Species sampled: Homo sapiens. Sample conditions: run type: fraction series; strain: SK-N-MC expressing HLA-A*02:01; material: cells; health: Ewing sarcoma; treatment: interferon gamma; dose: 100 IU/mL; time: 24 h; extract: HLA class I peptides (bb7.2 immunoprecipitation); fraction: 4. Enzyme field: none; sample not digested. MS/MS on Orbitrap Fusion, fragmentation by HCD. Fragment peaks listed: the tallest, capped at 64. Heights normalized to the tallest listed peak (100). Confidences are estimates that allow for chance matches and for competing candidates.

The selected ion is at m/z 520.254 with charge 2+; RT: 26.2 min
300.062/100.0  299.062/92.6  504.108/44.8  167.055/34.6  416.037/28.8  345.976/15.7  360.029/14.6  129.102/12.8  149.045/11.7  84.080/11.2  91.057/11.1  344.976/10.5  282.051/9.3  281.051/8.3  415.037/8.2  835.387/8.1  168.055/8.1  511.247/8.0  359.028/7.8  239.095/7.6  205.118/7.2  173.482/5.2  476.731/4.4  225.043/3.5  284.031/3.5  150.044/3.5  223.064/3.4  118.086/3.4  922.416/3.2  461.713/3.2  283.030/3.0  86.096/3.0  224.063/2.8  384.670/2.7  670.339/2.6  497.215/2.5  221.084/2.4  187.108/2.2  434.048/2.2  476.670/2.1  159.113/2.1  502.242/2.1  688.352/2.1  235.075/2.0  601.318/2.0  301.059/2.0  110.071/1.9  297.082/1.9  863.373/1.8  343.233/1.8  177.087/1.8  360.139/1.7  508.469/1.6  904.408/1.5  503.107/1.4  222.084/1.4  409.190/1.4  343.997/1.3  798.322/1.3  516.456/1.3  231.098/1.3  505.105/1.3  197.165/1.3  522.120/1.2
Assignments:
118.086	y1 +V
205.118	y2 +S
798.322	y7
343.233	b3 +KIT
601.318	b5 +EE
688.352	b6 +S
835.387	b7 +M[Oxidation]
922.416	b8 +S
461.713	b8(2+)
187.108	y2-18
670.339	b6-18
409.190	b7-18(2+)
904.408	b8-18
511.247	p-18(2+)
84.080	Imm-K-17
86.096	Imm-L/I
Assignment: KITEESM[Oxidation]SV
Assignment confidence: fairly high, 90%
Formula: C42H74N10O18S
Calculated monoisotopic mass: 1038.4903 Da
Intensity explained: 11%
Cleavages seen: 6 of 8
Taxon: Homo sapiens
Precursor neutral mass: 1038.493 Da